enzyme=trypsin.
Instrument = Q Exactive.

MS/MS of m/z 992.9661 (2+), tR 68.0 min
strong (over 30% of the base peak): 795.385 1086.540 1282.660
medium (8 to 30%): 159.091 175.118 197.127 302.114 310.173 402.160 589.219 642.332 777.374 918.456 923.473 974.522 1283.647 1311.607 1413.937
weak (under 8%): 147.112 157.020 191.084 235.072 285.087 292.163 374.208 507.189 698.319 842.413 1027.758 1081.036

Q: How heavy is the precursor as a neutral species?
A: By the relation M = (m/z − 1.00728) × 2, M is 1983.918 Da.

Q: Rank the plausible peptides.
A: WDTGENPVYKPATSEYK
Probability: 0.99
Other possibilities: none close

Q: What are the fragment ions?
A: 147.11 = y1; 310.17 = y2; 698.32 = y6; 795.39 = y7; 923.47 = y8; 1086.54 = y9; 1282.66 = y11; 842.41 = y15++; 302.11 = b2; 589.22 = b5; 292.16 = y2-H2O; 777.37 = y7-H2O; 197.13 = int PV; 402.16 = int TGEN; 159.09 = imm. W

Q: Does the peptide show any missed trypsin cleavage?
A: Missed sites: 0.

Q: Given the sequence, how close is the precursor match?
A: The computed m/z is 992.9680; the error is therefore -1.9 ppm.

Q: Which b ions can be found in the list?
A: b2 and b5.